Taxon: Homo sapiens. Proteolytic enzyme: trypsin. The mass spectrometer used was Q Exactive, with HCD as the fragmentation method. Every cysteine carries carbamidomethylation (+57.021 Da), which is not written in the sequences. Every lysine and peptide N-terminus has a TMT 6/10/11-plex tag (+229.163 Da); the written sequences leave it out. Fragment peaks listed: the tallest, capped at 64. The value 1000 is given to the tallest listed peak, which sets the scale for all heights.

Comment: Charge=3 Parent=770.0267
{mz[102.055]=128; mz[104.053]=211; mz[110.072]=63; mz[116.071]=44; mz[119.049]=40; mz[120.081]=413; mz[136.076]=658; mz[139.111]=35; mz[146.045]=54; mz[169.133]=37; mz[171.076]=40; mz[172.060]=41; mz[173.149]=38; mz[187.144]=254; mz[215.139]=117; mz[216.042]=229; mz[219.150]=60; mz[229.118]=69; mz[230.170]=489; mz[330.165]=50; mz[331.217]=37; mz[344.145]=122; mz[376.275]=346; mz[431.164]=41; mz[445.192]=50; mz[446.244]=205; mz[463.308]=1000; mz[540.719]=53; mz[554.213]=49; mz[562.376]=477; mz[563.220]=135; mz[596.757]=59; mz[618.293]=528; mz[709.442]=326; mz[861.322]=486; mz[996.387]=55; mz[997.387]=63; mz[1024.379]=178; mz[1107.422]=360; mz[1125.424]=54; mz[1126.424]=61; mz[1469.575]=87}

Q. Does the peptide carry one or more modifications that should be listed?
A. Yes, the peptide carries phosphorylation on Y5.

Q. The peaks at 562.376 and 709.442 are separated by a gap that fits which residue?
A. The gap is 147.066, which matches phenylalanine (F), residue mass 147.068.

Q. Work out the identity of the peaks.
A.
m/z 104.05: M immonium
m/z 120.08: F immonium
m/z 136.08: Y immonium
m/z 187.14: int TL-CO
m/z 215.14: int TL
m/z 216.04: Y(ph) immonium
m/z 229.12: int LD
m/z 230.17: whole tag
m/z 330.17: int TLD
m/z 331.22: b1
m/z 344.15: int LDD
m/z 376.28: y1
m/z 445.19: int TLDD
m/z 446.24: b2
m/z 463.31: y2
m/z 562.38: y3
m/z 618.29: b4
m/z 709.44: y4
m/z 861.32: b5
m/z 996.39: a6
m/z 997.39: a6 M+1
m/z 1024.38: b6
m/z 1107.42: b7-H2O
m/z 1125.42: b7
m/z 1126.42: b7 M+1

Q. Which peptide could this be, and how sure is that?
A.
- TDGDY[Phospho]YTLDDMFVSK (confidence 99%)

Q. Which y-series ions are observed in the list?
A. y1, y2, y3 and y4.

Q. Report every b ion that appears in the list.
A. b1, b2, b4, b5, b6 and b7.